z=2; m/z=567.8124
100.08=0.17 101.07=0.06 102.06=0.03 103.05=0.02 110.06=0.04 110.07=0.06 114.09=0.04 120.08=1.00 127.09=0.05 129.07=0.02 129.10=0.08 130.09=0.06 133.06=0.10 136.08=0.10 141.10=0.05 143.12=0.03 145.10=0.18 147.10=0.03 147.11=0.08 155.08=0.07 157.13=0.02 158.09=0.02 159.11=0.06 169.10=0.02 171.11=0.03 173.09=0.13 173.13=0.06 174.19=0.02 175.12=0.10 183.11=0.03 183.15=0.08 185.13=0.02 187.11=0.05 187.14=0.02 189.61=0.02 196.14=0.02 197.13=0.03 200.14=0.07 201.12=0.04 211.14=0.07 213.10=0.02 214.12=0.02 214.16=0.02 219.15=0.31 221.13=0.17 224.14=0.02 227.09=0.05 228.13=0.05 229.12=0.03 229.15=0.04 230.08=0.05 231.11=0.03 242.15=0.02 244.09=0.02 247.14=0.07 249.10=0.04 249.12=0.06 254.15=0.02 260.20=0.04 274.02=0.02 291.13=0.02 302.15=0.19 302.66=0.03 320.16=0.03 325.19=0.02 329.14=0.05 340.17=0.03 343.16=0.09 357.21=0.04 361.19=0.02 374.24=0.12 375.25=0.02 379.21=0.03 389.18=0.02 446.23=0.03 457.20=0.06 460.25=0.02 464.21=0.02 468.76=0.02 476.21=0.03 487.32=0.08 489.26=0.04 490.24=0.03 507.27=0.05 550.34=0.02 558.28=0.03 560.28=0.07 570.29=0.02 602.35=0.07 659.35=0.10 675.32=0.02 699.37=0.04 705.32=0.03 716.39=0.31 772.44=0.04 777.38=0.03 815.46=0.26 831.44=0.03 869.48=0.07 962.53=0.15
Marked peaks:
mz,ion
120.08,imm(F)
129.10,y1-H2O+
130.09,y1-NH3+
145.10,a2+
147.11,y1+
155.08,b2-H2O+
173.09,b2+
200.14,internal IN-CO
201.12,internal DI-CO
214.12,internal VN
219.15,internal FV-CO
221.13,internal TF-CO
228.13,internal IN
229.12,internal DI
230.08,internal ND
231.11,internal TF-H2O
247.14,internal FV
249.12,internal TF
260.20,y2+
302.15,b3-H2O+
320.16,b3+
329.14,internal VND
343.16,internal NDI
357.21,y3-NH3+
374.24,y3+
457.20,internal NDIN
476.21,internal FVND
487.32,y4+
602.35,y5+
699.37,y6-NH3+
716.39,y6+
815.46,y7+
962.53,y8+
ID: ATFVNDINLK - high, 99%
Monoisotopic mass: 1133.6081 Da
Precursor mass error: +1.9 ppm
Matched intensity: 61%
Bond coverage: 8 of 9
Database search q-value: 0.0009
Neutral mass: 1133.610 Da

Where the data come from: Digestion: trypsin. Instrument: Q Exactive HF (fragmentation by HCD).